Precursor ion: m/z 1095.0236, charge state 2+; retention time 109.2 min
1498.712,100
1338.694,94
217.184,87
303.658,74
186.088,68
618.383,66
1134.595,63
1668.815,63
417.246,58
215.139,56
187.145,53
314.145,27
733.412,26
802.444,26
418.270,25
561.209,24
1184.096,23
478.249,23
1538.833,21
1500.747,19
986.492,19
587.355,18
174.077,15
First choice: ANMGFGIC[Carbamidomethyl]GFSNTVDSLSAIK (probable)
Mods: carbamidomethylation on C8
Chemical formula: C94H149N25O31S2
Monoisotopic mass: 2188.0293 Da
Precursor mass error: +1.5 ppm
Bond coverage: 8 of 20
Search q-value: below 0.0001
Precursor neutral mass: 2188.033 Da
Annotated peaks:
1498.712,100 <y14>
1338.694,94 <y13>
217.184,87 <none>
303.658,74 <none>
186.088,68 <b2>
618.383,66 <y6>
1134.595,63 <y11>
1668.815,63 <y16>
417.246,58 <none>
215.139,56 <none>
187.145,53 <none>
314.145,27 <none>
733.412,26 <y7>
802.444,26 <none>
418.270,25 <y4>
561.209,24 <b6-NH3>
1184.096,23 <none>
478.249,23 <none>
1538.833,21 <none>
1500.747,19 <none>
986.492,19 <none>
587.355,18 <none>
174.077,15 <none>

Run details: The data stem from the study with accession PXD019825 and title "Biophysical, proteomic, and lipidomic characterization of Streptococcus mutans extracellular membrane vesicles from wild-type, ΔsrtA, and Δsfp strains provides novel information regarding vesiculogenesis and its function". Sample organism: Streptococcus mutans serotype C. Proteins were digested with trypsin. Source instrument: Q Exactive HF.